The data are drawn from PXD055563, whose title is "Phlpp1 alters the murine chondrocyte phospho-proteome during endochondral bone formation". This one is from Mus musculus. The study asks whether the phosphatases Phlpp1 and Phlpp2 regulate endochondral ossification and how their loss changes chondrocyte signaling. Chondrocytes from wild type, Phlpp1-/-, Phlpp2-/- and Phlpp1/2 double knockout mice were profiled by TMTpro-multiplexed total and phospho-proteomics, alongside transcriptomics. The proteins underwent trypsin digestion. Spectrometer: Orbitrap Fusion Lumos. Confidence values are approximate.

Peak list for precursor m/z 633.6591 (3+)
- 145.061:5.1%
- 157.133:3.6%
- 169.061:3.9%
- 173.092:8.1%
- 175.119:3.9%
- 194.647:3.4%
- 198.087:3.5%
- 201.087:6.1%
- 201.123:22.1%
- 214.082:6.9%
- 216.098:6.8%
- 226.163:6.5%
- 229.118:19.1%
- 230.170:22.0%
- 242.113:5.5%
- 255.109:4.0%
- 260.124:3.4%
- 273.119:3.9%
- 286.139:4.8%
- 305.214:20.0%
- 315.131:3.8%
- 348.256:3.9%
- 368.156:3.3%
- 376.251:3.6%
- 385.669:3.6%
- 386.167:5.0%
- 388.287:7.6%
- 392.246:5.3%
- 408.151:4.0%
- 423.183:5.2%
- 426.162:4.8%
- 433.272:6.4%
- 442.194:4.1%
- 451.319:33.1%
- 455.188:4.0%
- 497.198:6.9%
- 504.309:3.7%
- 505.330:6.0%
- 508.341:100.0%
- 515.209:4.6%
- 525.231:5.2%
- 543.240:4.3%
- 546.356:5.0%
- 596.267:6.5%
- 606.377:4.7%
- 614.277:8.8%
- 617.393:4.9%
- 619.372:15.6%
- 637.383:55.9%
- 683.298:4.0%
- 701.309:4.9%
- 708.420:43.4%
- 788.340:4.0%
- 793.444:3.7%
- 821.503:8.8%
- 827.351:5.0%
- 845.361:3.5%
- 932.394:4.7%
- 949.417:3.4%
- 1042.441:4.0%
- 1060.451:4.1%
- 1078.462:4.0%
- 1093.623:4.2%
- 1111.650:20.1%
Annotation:
- 145.061: int GS
- 173.092: int TA
- 198.087: int SQ-H2O
- 201.087: int AE
- 201.123: a2
- 216.098: int SQ
- 226.163: y1^2+
- 229.118: b2
- 242.113: int STA-H2O
- 255.109: int GSQ-H2O
- 260.124: int STA
- 273.119: int GSQ
- 286.139: b3
- 305.214: whole tag
- 442.194: b5-H2O
- 451.319: y1
- 508.341: y2
- 543.240: b6-H2O
- 614.277: b7-H2O
- 619.372: y3-H2O
- 637.383: y3
- 701.309: b8-H2O
- 708.420: y4
- 788.340: b9-H2O
- 821.503: y5
- 845.361: b10-H2O
- 932.394: b11-H2O
- 1060.451: b12-H2O
- 1078.462: b12
- 1093.623: y8
Putative IDs:
  VEGSSTASSGSQLAEGK(+304.21), secure
Modifications: a TMTpro tag on K17 | Chemical formula: C71[13C]7H132N20[15N]2O32 | Theoretical neutral mass: 1897.9554 Da | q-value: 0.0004 | Protein match: Constitutive coactivator of PPAR-gamma-like protein 1 (FAM120A, Q6A0A9) | Protein positions: 501-517 | Organism: Mus musculus | Observed mass: 1897.955 Da | Order not fixed by the main ion series: V1-E2, S4-S9, G10-Q12